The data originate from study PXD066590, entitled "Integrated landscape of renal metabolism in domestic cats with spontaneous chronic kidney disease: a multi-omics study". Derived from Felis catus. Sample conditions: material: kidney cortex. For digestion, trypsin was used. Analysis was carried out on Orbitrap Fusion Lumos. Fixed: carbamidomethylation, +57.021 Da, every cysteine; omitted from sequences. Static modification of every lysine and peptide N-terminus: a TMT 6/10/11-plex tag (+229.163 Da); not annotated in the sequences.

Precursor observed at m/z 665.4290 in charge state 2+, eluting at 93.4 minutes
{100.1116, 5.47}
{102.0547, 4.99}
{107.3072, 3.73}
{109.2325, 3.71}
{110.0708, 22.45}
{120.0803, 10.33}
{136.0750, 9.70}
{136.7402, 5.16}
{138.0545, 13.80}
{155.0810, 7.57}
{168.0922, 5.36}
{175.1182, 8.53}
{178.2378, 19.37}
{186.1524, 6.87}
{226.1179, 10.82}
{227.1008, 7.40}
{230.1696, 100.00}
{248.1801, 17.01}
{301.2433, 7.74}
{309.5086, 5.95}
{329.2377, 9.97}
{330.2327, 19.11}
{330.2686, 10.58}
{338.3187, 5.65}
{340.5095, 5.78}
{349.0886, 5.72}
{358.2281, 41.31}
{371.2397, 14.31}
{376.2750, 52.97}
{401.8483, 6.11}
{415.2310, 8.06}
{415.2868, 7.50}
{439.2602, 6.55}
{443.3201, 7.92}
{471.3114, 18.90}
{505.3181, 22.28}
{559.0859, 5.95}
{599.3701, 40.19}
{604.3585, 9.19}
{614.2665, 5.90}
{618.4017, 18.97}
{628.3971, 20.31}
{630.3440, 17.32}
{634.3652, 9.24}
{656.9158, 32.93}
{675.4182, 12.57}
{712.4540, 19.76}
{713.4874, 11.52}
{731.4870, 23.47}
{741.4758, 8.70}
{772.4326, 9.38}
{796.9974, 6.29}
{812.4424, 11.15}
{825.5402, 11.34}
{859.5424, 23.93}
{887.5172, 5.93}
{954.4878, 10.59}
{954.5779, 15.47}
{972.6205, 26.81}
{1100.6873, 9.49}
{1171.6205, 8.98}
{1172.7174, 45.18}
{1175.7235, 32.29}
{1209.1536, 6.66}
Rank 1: QLQILEK
P(correct): 0.95
Competing matches: none in contention
Modifications: only the fixed ones
Chemical formula: C55[13C]8H110N12[15N]2O16
Calculated mass: 1328.8433 Da
Error: +0.1 ppm
Matched intensity: 49%
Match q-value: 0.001
Neutral mass: 1328.843 Da
Peak identities:
{100.1116, 5.47} = n/a
{102.0547, 4.99} = Imm-E
{107.3072, 3.73} = n/a
{109.2325, 3.71} = n/a
{110.0708, 22.45} = n/a
{120.0803, 10.33} = n/a
{136.0750, 9.70} = n/a
{136.7402, 5.16} = n/a
{138.0545, 13.80} = n/a
{155.0810, 7.57} = n/a
{168.0922, 5.36} = n/a
{175.1182, 8.53} = n/a
{178.2378, 19.37} = n/a
{186.1524, 6.87} = n/a
{226.1179, 10.82} = n/a
{227.1008, 7.40} = n/a
{230.1696, 100.00} = cleaved tag
{248.1801, 17.01} = n/a
{301.2433, 7.74} = n/a
{309.5086, 5.95} = n/a
{329.2377, 9.97} = n/a
{330.2327, 19.11} = a1
{330.2686, 10.58} = n/a
{338.3187, 5.65} = n/a
{340.5095, 5.78} = n/a
{349.0886, 5.72} = n/a
{358.2281, 41.31} = b1
{371.2397, 14.31} = n/a
{376.2750, 52.97} = y1
{401.8483, 6.11} = n/a
{415.2310, 8.06} = n/a
{415.2868, 7.50} = n/a
{439.2602, 6.55} = n/a
{443.3201, 7.92} = a2
{471.3114, 18.90} = b2
{505.3181, 22.28} = y2
{559.0859, 5.95} = n/a
{599.3701, 40.19} = b3
{604.3585, 9.19} = n/a
{614.2665, 5.90} = n/a
{618.4017, 18.97} = y3
{628.3971, 20.31} = n/a
{630.3440, 17.32} = n/a
{634.3652, 9.24} = n/a
{656.9158, 32.93} = p-NH3²⁺
{675.4182, 12.57} = n/a
{712.4540, 19.76} = b4
{713.4874, 11.52} = n/a
{731.4870, 23.47} = y4
{741.4758, 8.70} = n/a
{772.4326, 9.38} = n/a
{796.9974, 6.29} = n/a
{812.4424, 11.15} = n/a
{825.5402, 11.34} = b5
{859.5424, 23.93} = y5
{887.5172, 5.93} = n/a
{954.4878, 10.59} = n/a
{954.5779, 15.47} = b6
{972.6205, 26.81} = y6
{1100.6873, 9.49} = n/a
{1171.6205, 8.98} = n/a
{1172.7174, 45.18} = n/a
{1175.7235, 32.29} = n/a
{1209.1536, 6.66} = n/a